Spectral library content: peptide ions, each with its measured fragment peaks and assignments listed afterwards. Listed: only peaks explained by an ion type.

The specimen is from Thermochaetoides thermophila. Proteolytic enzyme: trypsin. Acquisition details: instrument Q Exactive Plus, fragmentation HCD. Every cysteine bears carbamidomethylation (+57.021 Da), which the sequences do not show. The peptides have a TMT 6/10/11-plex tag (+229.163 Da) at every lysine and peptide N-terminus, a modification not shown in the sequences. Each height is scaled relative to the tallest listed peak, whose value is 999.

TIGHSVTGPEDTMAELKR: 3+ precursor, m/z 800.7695
mz=175.119 | rel=318 | ion=y1; mz=230.170 | rel=640 | ion=whole tag; mz=319.694 | rel=200 | ion=b4++; mz=323.233 | rel=190 | ion=y3++; mz=331.217 | rel=426 | ion=b1
mz=354.204 | rel=204 | ion=b5-H2O++; mz=363.210 | rel=376 | ion=b5++; mz=444.301 | rel=337 | ion=b2; mz=501.323 | rel=359 | ion=b3; mz=539.317 | rel=999 | ion=y7++
mz=596.830 | rel=185 | ion=y8++; mz=638.381 | rel=319 | ion=b4; mz=709.878 | rel=270 | ion=y10++; mz=725.413 | rel=304 | ion=b5; mz=738.389 | rel=292 | ion=y11++
mz=788.912 | rel=523 | ion=y12++; mz=794.766 | rel=647 | ion=prec-H2O+++; mz=824.481 | rel=306 | ion=b6; mz=838.445 | rel=200 | ion=y13++; mz=845.539 | rel=199 | ion=y5
mz=881.963 | rel=427 | ion=y14++; mz=925.531 | rel=215 | ion=b7; mz=950.490 | rel=259 | ion=y15++; mz=979.002 | rel=435 | ion=y16++; mz=1035.542 | rel=268 | ion=y17++
mz=1077.624 | rel=263 | ion=y7; mz=1113.584 | rel=329 | ion=b17++; mz=1323.670 | rel=256 | ion=b11; mz=1475.769 | rel=220 | ion=y11
Match probability: 0.99

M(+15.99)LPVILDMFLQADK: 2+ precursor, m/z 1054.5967
mz=230.170 | rel=275 | ion=whole tag; mz=376.275 | rel=397 | ion=y1; mz=377.204 | rel=180 | ion=b1; mz=426.287 | rel=161 | ion=b2-CH4SO; mz=491.302 | rel=119 | ion=y2
mz=562.338 | rel=92 | ion=y3; mz=690.397 | rel=160 | ion=y4; mz=735.496 | rel=88 | ion=b5-CH4SO; mz=803.474 | rel=120 | ion=y5; mz=963.605 | rel=111 | ion=b7-CH4SO
mz=1022.600 | rel=999 | ion=prec-CH4SO++; mz=1081.582 | rel=84 | ion=y7; mz=1196.618 | rel=160 | ion=y8; mz=1309.696 | rel=108 | ion=y9; mz=1618.901 | rel=277 | ion=y12
Match probability: 0.99

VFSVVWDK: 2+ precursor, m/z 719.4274
mz=230.170 | rel=975 | ion=whole tag; mz=301.243 | rel=424 | ion=a1; mz=329.238 | rel=652 | ion=b1; mz=376.275 | rel=999 | ion=y1; mz=448.311 | rel=59 | ion=a2
mz=476.306 | rel=293 | ion=b2; mz=491.302 | rel=268 | ion=y2; mz=563.338 | rel=435 | ion=b3; mz=634.412 | rel=146 | ion=a4; mz=644.397 | rel=102 | ion=b4-H2O
mz=662.407 | rel=571 | ion=b4; mz=677.381 | rel=665 | ion=y3; mz=710.429 | rel=122 | ion=prec-H2O++; mz=761.475 | rel=614 | ion=b5; mz=776.450 | rel=554 | ion=y4
mz=875.519 | rel=175 | ion=y5; mz=947.557 | rel=146 | ion=b6; mz=962.550 | rel=377 | ion=y6; mz=1062.581 | rel=556 | ion=b7; mz=1109.619 | rel=728 | ion=y7
Match probability: 0.99

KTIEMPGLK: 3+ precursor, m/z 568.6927
mz=230.169 | rel=211 | ion=whole tag; mz=322.219 | rel=149 | ion=y4++; mz=344.741 | rel=114 | ion=b2++; mz=376.275 | rel=236 | ion=y1; mz=401.282 | rel=163 | ion=b3++
mz=465.803 | rel=678 | ion=b4++; mz=489.359 | rel=114 | ion=y2; mz=531.324 | rel=383 | ion=b5++; mz=546.379 | rel=164 | ion=y3; mz=562.690 | rel=51 | ion=prec-H2O+++
mz=608.359 | rel=73 | ion=b7++; mz=608.860 | rel=93 | ion=b7++ isotope; mz=643.433 | rel=685 | ion=y4; mz=774.474 | rel=999 | ion=y5; mz=903.516 | rel=137 | ion=y6
mz=930.600 | rel=139 | ion=b4; mz=1061.640 | rel=139 | ion=b5
Match probability: 0.99